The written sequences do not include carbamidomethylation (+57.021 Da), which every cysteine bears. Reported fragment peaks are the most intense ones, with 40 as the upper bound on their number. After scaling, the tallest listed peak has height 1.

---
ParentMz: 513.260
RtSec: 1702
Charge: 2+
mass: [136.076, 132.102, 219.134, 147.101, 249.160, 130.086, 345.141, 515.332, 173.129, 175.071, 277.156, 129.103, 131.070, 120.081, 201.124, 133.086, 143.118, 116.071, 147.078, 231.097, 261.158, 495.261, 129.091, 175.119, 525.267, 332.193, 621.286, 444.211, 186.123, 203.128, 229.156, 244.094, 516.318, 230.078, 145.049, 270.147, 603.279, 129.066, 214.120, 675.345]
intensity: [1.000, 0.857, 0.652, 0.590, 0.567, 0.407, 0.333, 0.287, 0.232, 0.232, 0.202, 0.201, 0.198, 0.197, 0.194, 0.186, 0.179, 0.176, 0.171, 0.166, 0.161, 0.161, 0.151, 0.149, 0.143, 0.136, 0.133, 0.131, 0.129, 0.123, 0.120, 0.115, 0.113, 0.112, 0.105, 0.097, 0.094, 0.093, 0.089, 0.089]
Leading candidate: YLTENVSSL
Confidence: firm
Lower-ranked matches: none in contention
Calculated mass: 1024.5077 Da | Matched intensity: 44% | Bond coverage: 4 of 8
Assigned peaks:
132.102 y1
136.076 Imm-Y
201.124 y2-H2O
219.134 y2
249.160 a2
277.156 b2
345.141 int TEN
444.211 int TENV
603.279 b5-H2O
621.286 b5

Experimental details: Proteins were digested with trypsin. Peptides were fragmented with HCD and the spectra were recorded on Orbitrap Exploris 240.